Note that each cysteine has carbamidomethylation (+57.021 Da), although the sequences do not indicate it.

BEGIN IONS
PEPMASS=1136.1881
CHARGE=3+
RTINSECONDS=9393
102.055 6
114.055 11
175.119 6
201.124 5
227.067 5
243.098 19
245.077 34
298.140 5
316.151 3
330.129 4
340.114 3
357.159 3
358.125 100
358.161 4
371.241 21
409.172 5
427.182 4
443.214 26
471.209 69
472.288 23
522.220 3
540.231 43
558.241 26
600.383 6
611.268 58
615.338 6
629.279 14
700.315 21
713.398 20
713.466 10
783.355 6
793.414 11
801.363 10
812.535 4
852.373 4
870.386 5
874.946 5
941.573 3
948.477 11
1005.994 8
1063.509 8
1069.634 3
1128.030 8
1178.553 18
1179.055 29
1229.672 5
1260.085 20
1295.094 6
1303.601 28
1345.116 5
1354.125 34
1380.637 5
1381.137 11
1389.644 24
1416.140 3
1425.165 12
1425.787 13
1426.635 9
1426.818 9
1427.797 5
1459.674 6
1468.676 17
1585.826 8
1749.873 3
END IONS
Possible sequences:
1. (+42.01)-AEDLSAATSYTEDDFYCPVCQEVLKTPVR (very high, 99%)
PTMs: acetylation on the N-terminus; Molecular formula: C147H224N36O53S2; Monoisotopic mass: 3405.5381 Da; Error: +1.3 ppm; Matched intensity: 95%; From protein: E3 ubiquitin-protein ligase RNF138 (RNF138, Q8WVD3); Residues: 2-30; Organism: Homo sapiens; Measured neutral mass: 3405.542 Da
Peak assignments:
102.055: imm(E)
114.055: b1
175.119: y1
201.124: LS internal
227.067: ED-H2O internal
243.098: b2
245.077: ED internal
298.140: DLS-H2O internal
316.151: DLS internal
330.129: a3
340.114: b3-H2O
357.159: CPV internal
358.125: b3
358.161: EDL internal
371.241: y3
443.214: a4
471.209: b4
472.288: y4
540.231: b5-H2O
558.241: b5
600.383: y5
611.268: b6-H2O
615.338: y10++
629.279: b6
700.315: b7
713.398: y12++
713.466: y6
783.355: b8-H2O
793.414: y13++
801.363: b8
812.535: y7
870.386: b9-H2O
874.946: y14++
941.573: y8
948.477: y15++
1005.994: y16++
1063.509: y17++
1069.634: y9
1128.030: y18++
1178.553: y19++
1179.055: y19++ iso1
1229.672: y10
1260.085: y20++
1295.094: y21-NH3++
1303.601: y21++
1345.116: y22-H2O++
1354.125: y22++
1380.637: y23-H2O++
1381.137: y23-NH3++
1389.644: y23++
1425.165: y24++
1425.787: y12
1459.674: y25-H2O++
1468.676: y25++
1585.826: y13

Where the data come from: Organism of origin: Homo sapiens. The sample: strain: K562; material: cytoplasmic fraction; extract: total protein; method: nanoLC-MS/MS Q Exactive Plus, data-dependent. Protease: trypsin. The experiment used HCD for fragmentation.